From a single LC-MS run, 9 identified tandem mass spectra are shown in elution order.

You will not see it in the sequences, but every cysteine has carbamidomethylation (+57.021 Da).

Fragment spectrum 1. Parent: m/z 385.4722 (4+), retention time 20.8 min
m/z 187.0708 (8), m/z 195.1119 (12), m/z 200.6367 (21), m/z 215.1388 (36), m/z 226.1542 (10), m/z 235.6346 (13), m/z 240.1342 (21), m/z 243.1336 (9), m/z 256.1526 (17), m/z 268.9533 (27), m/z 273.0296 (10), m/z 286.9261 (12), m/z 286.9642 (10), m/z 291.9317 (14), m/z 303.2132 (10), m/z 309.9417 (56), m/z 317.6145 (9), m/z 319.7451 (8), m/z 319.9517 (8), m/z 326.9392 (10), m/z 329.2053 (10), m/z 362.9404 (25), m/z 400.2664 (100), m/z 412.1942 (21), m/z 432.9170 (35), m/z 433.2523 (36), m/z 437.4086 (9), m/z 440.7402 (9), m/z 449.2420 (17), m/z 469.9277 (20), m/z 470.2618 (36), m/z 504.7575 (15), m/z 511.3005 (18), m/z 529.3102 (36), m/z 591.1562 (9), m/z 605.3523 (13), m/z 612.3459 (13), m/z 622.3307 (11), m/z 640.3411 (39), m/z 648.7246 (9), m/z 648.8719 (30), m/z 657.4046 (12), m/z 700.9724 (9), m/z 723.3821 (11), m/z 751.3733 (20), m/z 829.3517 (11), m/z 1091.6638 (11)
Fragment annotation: 200.6367 -> y3++, 215.1388 -> a2, 226.1542 -> internal PK, 243.1336 -> b2, 256.1526 -> y4-H2O++, 303.2132 -> y2, 329.2053 -> y5++, 400.2664 -> y3, 432.9170 -> y11+++, 433.2523 -> y11+++ iso1, 511.3005 -> y4-H2O, 529.3102 -> y4, 605.3523 -> y10++, 612.3459 -> a6, 622.3307 -> b6-H2O, 640.3411 -> b6, 648.8719 -> y11++, 657.4046 -> y5
Assignment: LESGRPLEKEPKR
Confidence: 0.99
Share of listed intensity explained: 50%
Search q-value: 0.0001
Neutral mass: 1537.860 Da
Residues the ladder does not order: L1-E2, G4-P6, L7-E8, K12-R13

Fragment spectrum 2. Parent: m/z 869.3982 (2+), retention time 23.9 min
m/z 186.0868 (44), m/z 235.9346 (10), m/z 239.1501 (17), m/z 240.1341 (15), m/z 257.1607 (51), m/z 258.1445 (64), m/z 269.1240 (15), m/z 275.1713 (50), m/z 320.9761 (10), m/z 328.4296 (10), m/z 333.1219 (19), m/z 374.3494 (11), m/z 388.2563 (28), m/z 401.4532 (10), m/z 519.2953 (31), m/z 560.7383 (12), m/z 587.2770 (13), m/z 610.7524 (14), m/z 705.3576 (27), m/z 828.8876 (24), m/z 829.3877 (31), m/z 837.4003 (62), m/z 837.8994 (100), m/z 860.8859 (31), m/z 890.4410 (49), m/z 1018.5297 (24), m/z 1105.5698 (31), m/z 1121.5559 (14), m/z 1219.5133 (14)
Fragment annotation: 186.0868 -> b2, 257.1607 -> y2-H2O, 258.1445 -> y2-NH3, 269.1240 -> b3-CH4SO, 275.1713 -> y2, 333.1219 -> b3, 388.2563 -> y3, 519.2953 -> y4, 705.3576 -> y6, 837.4003 -> precursor-CH4SO++, 837.8994 -> precursor-CH4SO++ iso1, 860.8859 -> precursor-NH3++, 890.4410 -> y8, 1018.5297 -> y9, 1105.5698 -> y10, 1219.5133 -> b12
Assignment: NAM[Oxidation]DNASKNAGEMIQK
Confidence: 0.99
Share of listed intensity explained: 77%
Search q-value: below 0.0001
Neutral mass: 1736.782 Da
Residues the ladder does not order: N1-A2, D4-A6, N9-A10, G11-E12, Q15-K16

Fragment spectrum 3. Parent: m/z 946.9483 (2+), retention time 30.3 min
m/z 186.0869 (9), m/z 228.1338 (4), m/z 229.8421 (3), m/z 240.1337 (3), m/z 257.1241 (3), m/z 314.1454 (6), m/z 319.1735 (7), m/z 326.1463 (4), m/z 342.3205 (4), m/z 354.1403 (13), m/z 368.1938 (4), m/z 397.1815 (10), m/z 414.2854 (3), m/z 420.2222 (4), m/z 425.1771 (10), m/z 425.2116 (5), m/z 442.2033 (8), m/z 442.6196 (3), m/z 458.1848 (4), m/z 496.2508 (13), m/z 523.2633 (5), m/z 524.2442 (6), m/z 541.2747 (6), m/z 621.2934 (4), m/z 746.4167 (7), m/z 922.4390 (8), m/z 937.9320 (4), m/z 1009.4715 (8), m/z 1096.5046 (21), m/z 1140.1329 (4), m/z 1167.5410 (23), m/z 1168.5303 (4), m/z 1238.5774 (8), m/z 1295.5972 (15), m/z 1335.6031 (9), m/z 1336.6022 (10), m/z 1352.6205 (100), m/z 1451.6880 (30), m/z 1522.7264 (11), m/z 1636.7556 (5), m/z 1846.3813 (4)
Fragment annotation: 186.0869 -> b3, 228.1338 -> internal LN, 257.1241 -> b4, 314.1454 -> internal AGAN, 319.1735 -> y3, 354.1403 -> b5-NH3, 420.2222 -> y4, 425.1771 -> b6-NH3, 442.2033 -> b6, 523.2633 -> b7-H2O, 524.2442 -> b7-NH3, 541.2747 -> b7, 621.2934 -> y6, 922.4390 -> y9, 937.9320 -> precursor-H2O++, 1009.4715 -> y10, 1096.5046 -> y11, 1167.5410 -> y12, 1238.5774 -> y13, 1295.5972 -> y14, 1335.6031 -> y15-NH3, 1336.6022 -> y15-NH3 iso1, 1352.6205 -> y15, 1451.6880 -> y16, 1522.7264 -> y17, 1636.7556 -> y18
Assignment: GAGANAVGGAASSGMLNSTSGR
Confidence: 0.99
Share of listed intensity explained: 82%
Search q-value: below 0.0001
Neutral mass: 1891.882 Da
Residues the ladder does not order: G1-G3, G14-L16, N17-S18, S20-R22

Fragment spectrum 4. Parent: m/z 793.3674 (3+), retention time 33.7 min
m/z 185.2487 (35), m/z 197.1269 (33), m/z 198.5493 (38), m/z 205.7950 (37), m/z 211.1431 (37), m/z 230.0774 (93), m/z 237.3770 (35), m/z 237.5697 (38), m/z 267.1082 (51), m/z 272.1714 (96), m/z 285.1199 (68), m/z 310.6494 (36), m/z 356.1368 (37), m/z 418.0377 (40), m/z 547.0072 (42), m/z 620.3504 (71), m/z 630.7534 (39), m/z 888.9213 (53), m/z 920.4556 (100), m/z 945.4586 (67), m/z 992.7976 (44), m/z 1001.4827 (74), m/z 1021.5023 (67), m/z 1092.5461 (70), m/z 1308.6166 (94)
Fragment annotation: 230.0774 -> b3, 272.1714 -> y2, 356.1368 -> internal SMH, 620.3504 -> y5, 888.9213 -> y16++, 920.4556 -> y8, 945.4586 -> y17++, 1021.5023 -> y9, 1092.5461 -> y10, 1308.6166 -> y12
Assignment: GDGMQLSMHITDATGNEYGKPR
Confidence: 0.90
Share of listed intensity explained: 54%
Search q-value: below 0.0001
Neutral mass: 2377.080 Da
Residues the ladder does not order: G1-G3, M4-Q5, S7-I10, T11-D12, G15-E17, Y18-K20, P21-R22

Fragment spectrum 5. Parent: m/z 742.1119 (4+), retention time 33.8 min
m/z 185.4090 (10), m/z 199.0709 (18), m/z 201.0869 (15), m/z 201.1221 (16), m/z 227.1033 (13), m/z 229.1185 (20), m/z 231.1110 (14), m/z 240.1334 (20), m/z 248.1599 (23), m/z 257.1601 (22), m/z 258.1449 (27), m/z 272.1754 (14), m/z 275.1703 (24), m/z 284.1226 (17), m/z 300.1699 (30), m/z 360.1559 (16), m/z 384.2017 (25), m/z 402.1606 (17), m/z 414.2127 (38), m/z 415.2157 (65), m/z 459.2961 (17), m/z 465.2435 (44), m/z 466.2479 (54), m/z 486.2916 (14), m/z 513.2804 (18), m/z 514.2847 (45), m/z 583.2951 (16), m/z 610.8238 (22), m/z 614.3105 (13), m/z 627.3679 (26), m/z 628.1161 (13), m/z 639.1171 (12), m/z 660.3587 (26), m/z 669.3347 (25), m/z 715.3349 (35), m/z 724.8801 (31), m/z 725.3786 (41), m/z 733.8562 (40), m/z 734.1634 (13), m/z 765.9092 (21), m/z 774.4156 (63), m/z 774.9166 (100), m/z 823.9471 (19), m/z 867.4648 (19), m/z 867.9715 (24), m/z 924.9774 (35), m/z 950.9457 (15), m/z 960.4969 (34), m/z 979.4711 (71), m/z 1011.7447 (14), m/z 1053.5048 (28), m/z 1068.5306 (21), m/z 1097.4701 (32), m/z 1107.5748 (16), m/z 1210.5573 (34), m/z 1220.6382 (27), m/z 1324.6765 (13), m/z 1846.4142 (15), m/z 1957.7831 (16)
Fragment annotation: 248.1599 -> y2, 272.1754 -> a2, 300.1699 -> b2, 402.1606 -> internal ATND, 415.2157 -> internal SVVE, 610.8238 -> y11++, 660.3587 -> y12++, 724.8801 -> y13++, 725.3786 -> y13++ iso1, 774.4156 -> y14++, 774.9166 -> y14++ iso1, 823.9471 -> y15++, 867.4648 -> y16++, 867.9715 -> y16++ iso1, 924.9774 -> y17++, 960.4969 -> y18++, 1068.5306 -> y20++, 1220.6382 -> y11
Assignment: IWATNDESEADSVVEVSNSKEGELKTK
Confidence: 0.90
Share of listed intensity explained: 39%
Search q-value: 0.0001
Neutral mass: 2964.418 Da
Residues the ladder does not order: I1-W2, A3-E7, S8-E9, S17-K25, T26-K27

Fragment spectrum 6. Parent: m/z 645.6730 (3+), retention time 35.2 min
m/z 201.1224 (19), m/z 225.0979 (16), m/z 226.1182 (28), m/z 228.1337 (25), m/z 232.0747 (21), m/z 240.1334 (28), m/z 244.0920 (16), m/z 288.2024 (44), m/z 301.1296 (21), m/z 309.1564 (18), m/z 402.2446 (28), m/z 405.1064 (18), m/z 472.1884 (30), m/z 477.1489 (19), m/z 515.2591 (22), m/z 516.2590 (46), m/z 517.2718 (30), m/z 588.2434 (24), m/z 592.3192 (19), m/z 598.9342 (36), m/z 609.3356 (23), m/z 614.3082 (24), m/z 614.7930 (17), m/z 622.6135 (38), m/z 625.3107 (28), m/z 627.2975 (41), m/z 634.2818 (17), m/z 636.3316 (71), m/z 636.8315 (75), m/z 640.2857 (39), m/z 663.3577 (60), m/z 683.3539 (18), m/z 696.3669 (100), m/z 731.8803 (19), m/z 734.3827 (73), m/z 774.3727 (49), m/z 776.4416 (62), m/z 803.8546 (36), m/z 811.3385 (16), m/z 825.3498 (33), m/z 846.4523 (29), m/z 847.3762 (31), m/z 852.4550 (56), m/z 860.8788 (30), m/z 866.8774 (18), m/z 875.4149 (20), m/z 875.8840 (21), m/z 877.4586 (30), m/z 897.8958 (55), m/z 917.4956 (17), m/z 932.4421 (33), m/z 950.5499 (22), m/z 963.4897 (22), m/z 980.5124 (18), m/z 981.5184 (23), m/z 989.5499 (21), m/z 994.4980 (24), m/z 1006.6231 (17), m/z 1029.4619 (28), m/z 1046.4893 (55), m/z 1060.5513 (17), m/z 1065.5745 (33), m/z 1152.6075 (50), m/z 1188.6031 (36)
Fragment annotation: 228.1337 -> internal GVA, 402.2446 -> y3, 517.2718 -> y4, 592.3192 -> b6, 636.8315 -> y11++, 663.3577 -> b7, 774.3727 -> y6, 776.4416 -> b8, 875.4149 -> y7, 932.4421 -> y8, 1029.4619 -> y9-NH3, 1046.4893 -> y9
Assignment: QAHVGVALLNGTQEDLNR
Confidence: 0.99
Share of listed intensity explained: 24%
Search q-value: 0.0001
Neutral mass: 1933.997 Da
Residues the ladder does not order: Q1-V6, Q13-E14, L16-R18

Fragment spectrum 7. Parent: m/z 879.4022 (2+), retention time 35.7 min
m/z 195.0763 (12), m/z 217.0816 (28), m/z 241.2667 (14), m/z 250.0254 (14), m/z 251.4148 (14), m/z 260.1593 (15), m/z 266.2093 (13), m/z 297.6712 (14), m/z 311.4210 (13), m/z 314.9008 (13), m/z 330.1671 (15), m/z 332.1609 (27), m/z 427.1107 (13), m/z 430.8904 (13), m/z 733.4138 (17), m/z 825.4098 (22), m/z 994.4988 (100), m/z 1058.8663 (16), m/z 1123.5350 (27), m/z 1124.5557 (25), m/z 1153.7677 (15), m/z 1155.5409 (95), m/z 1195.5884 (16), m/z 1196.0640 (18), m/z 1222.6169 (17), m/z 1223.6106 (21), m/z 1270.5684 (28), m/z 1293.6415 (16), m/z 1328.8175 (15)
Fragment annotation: 217.0816 -> b2, 330.1671 -> b3, 1155.5409 -> y9, 1270.5684 -> y10
Assignment: SELSADPYNYDLQSR
Confidence: 0.90
Share of listed intensity explained: 25%
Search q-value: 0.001
Neutral mass: 1756.790 Da
Residues the ladder does not order: S1-E2, S4-A5, P7-R15

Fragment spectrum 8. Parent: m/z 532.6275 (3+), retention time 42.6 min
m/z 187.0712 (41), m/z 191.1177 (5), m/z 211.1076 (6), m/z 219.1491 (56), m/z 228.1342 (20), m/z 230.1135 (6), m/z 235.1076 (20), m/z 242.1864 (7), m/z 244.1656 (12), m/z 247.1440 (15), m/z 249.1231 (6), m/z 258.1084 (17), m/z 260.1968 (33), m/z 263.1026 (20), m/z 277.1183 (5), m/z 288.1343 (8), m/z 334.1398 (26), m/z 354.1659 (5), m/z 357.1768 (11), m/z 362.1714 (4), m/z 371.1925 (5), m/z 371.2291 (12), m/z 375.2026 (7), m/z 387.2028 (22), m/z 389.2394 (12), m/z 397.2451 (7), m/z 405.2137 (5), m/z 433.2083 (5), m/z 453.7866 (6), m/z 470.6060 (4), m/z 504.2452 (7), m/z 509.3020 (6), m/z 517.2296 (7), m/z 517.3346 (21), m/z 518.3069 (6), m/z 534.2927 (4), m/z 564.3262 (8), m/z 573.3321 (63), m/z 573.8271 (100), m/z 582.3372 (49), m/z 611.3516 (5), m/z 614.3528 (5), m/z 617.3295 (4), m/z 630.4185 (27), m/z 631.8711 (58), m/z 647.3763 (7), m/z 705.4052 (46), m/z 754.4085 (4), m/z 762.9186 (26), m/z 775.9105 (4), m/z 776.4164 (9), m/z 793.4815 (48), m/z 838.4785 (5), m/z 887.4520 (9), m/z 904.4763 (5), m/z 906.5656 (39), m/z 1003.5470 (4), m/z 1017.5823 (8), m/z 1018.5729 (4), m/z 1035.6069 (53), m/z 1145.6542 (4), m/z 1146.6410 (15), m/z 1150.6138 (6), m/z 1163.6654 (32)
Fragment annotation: 187.0712 -> b2, 219.1491 -> internal FV-CO, 228.1342 -> internal VQ, 230.1135 -> internal QE-CO, 235.1076 -> internal DF-CO, 242.1864 -> y2-H2O, 247.1440 -> internal FV, 258.1084 -> internal QE, 260.1968 -> y2, 263.1026 -> internal DF, 334.1398 -> b3, 357.1768 -> internal VQE, 362.1714 -> internal DFV, 371.1925 -> internal QEL, 371.2291 -> y3-H2O, 375.2026 -> internal FVQ, 389.2394 -> y3, 397.2451 -> y6++, 405.2137 -> a4, 433.2083 -> b4, 453.7866 -> y7++, 470.6060 -> y11+++, 504.2452 -> internal FVQE, 509.3020 -> y8-H2O++, 517.3346 -> y4, 518.3069 -> y8++, 534.2927 -> internal YLKE, 573.3321 -> y9-H2O++, 573.8271 -> y9-NH3++, 582.3372 -> y9++, 630.4185 -> y5, 631.8711 -> y10++, 705.4052 -> y11++, 754.4085 -> y12-NH3++, 762.9186 -> y12++, 793.4815 -> y6, 906.5656 -> y7, 1018.5729 -> y8-NH3, 1035.6069 -> y8, 1145.6542 -> y9-H2O, 1146.6410 -> y9-NH3, 1163.6654 -> y9
Assignment: ADFVQELYLKELK
Confidence: 0.99
Share of listed intensity explained: 86%
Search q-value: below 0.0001
Neutral mass: 1594.861 Da
Residues the ladder does not order: L12-K13

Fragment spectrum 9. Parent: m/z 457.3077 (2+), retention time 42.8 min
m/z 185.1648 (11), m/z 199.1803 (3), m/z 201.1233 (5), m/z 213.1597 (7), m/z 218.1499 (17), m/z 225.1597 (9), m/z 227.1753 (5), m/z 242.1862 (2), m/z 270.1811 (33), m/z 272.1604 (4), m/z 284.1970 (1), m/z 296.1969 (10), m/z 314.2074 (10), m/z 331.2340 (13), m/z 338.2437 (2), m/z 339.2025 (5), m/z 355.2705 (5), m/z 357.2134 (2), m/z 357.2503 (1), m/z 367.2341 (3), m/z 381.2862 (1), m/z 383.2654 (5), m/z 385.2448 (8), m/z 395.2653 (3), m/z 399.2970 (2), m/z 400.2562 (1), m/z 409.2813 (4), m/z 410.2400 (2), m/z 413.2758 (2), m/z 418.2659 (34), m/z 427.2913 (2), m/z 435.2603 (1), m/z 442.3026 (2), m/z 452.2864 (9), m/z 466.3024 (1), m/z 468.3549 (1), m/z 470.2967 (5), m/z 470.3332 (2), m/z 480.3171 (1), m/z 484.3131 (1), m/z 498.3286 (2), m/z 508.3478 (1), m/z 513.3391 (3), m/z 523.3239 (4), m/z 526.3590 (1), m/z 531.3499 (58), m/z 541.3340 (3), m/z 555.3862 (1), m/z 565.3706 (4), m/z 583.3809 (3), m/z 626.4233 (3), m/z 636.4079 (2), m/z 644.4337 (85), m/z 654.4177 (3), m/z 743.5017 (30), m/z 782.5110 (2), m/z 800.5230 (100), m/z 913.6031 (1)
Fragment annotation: 185.1648 -> internal VL-CO, 199.1803 -> internal LL-CO, 201.1233 -> y2-NH3, 213.1597 -> internal VL, 218.1499 -> y2, 227.1753 -> internal LL, 242.1862 -> a3, 270.1811 -> b3, 272.1604 -> internal SLA, 314.2074 -> y3-NH3, 331.2340 -> y3, 355.2705 -> a4, 383.2654 -> b4, 385.2448 -> internal LSLA, 400.2562 -> y4-H2O, 413.2758 -> internal VLLS, 418.2659 -> y4, 427.2913 -> internal LLSL, 513.3391 -> y5-H2O, 531.3499 -> y5, 555.3862 -> a6, 565.3706 -> b6-H2O, 583.3809 -> b6, 626.4233 -> y6-H2O, 644.4337 -> y6, 743.5017 -> y7, 782.5110 -> y8-H2O, 800.5230 -> y8, 913.6031 -> precursor
Assignment: LGVLLSLAK
Confidence: 0.99
Share of listed intensity explained: 84%
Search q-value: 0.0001
Neutral mass: 912.601 Da
Residues the ladder does not order: A8-K9

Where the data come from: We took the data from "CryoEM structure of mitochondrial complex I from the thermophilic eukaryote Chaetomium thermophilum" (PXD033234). This one is from Thermochaetoides thermophila. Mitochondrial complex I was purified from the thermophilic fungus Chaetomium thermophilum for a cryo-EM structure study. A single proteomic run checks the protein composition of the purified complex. Purified complex I reduced with TCEP, alkylated with IAA, digested on S-Trap, C18 desalted; nanoLC on 50 cm C18 column, 45 min gradient, Orbitrap Fusion Lumos data-dependent HCD. Experimental condition: material: purified mitochondrial complex I. The protease here was trypsin. MS/MS on Orbitrap Fusion Lumos, fragmentation by HCD.